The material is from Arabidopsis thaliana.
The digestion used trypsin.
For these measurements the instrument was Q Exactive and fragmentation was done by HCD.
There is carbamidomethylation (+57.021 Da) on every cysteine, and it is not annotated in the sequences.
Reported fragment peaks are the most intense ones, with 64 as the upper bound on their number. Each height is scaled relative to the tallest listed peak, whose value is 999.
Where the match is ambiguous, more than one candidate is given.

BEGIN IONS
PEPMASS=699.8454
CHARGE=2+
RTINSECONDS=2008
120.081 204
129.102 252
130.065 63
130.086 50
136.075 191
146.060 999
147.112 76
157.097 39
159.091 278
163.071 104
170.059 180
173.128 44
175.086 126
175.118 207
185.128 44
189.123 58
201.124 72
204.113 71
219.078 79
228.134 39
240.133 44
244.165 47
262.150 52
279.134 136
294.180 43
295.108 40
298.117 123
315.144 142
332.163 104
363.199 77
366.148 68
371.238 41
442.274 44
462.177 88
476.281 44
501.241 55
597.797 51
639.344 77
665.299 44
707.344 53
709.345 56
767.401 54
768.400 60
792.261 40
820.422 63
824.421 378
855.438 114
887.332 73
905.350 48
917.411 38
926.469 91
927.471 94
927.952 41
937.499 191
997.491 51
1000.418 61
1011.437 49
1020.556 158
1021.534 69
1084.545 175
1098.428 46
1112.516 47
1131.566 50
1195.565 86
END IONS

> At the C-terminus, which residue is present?
It is arginine (R).

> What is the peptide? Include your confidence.
WQM(+15.99)IGQYITSR
Chance of being right: 99%
Also possible: none

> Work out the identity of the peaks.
[(136.075, "imm Y"), (159.091, "imm W"), (175.118, "y_1"), (262.150, "y_2"), (298.117, "b_2-NH3"), (315.144, "b_2"), (363.199, "y_3"), (462.177, "b_3"), (476.281, "y_4"), (597.797, "y_10-H2O²⁺"), (639.344, "y_5"), (767.401, "y_6"), (824.421, "y_7"), (937.499, "y_8"), (1084.545, "y_9"), (1195.565, "y_10-NH3")]

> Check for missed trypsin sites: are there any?
No site was missed.